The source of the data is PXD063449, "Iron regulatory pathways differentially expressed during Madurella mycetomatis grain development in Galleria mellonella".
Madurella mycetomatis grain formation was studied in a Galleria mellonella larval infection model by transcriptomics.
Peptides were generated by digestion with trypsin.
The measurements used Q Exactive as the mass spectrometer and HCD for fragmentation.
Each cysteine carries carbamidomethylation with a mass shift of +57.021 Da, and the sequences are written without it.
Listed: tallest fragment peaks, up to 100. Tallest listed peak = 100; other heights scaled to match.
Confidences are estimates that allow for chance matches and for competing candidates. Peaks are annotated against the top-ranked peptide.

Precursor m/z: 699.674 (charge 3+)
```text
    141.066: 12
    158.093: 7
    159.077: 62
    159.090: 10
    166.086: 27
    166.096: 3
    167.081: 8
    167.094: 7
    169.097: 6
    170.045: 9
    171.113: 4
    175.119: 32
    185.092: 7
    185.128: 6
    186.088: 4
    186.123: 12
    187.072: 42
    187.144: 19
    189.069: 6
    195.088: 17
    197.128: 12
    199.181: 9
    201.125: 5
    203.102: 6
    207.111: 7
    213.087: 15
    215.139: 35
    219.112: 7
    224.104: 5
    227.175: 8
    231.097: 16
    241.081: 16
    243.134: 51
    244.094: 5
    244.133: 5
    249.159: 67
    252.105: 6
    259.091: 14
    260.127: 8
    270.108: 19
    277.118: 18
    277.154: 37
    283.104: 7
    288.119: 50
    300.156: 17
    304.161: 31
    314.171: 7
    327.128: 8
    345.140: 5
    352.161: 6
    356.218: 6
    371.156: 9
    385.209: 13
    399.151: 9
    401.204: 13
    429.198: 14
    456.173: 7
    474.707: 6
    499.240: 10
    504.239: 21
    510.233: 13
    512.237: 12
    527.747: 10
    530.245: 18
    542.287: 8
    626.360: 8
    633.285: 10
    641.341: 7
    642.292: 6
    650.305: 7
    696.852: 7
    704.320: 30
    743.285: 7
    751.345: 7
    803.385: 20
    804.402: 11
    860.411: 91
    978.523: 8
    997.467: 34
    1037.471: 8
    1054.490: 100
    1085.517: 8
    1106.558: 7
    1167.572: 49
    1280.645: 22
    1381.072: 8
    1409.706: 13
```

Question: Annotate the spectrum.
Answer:
m/z 175.119: y1 +R
m/z 304.161: y2 +E
m/z 504.239: y4 +AE
m/z 633.285: y5 +E
m/z 704.320: y6 +A
m/z 803.385: y7 +V
m/z 860.411: y8 +G
m/z 997.467: y9 +H
m/z 499.240: y9++
m/z 1054.490: y10 +G
m/z 527.747: y10++
m/z 1167.572: y11 +I
m/z 1280.645: y12 +I
m/z 1409.706: y13 +E
m/z 159.077: b2 +TG
m/z 288.119: b3 +E
m/z 158.093: y1-NH3
m/z 1037.471: y10-NH3
m/z 141.066: b2-H2O
m/z 270.108: b3-H2O
m/z 371.156: b4-H2O
m/z 260.127: a3
m/z 167.094: internal GH-CO
m/z 171.113: internal IG
m/z 187.072: internal GE
m/z 195.088: internal GH
m/z 199.181: internal II-CO
m/z 203.102: internal ET-CO
m/z 213.087: internal ET-H2O
m/z 215.139: internal EL-CO
m/z 227.175: internal II
m/z 231.097: internal ET
m/z 241.081: internal EE-H2O
m/z 243.134: internal EL
m/z 259.091: internal EE
m/z 300.156: internal GEL
m/z 345.140: internal GETG
m/z 356.218: internal LEI
m/z 401.204: internal TGEL
m/z 429.198: internal GELE

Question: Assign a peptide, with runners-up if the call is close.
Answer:
  TGETGELEIIGHGVAEAEER	99%

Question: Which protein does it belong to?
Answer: N-terminal acetyltransferase 2 (MMYC01_200589, A0A175WGQ2), residues 185 to 204.